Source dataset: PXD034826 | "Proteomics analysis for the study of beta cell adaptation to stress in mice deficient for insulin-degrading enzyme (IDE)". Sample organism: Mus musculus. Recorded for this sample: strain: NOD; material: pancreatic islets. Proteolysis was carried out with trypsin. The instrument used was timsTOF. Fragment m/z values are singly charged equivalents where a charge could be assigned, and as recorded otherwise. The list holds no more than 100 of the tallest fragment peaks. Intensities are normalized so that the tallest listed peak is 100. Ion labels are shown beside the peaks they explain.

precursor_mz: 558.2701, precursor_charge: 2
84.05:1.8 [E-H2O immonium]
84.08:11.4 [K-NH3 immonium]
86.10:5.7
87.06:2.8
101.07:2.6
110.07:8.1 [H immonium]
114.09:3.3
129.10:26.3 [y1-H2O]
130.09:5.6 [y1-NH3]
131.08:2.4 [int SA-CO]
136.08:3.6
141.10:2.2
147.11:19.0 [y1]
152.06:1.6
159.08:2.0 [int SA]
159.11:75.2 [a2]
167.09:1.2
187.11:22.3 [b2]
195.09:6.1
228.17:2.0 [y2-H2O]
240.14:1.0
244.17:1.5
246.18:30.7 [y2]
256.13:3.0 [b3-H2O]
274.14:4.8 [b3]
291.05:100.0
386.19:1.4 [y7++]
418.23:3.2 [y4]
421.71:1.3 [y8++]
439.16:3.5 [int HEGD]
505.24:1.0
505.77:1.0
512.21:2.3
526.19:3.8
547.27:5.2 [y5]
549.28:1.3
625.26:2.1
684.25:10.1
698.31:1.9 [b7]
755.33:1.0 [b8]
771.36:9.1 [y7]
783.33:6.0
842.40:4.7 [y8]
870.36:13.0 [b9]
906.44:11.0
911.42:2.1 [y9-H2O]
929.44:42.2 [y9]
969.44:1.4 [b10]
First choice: SVSASHEGDVK (99%)
Modifications: none; Molecular formula: C45H74N14O19; Error: +0.2 ppm; Explained intensity: 64%; Source protein: Delta(14)-sterol reductase LBR (Lbr, Q3U9G9); Location: 101-111; Order taken from the database: S1-V2, S5-H6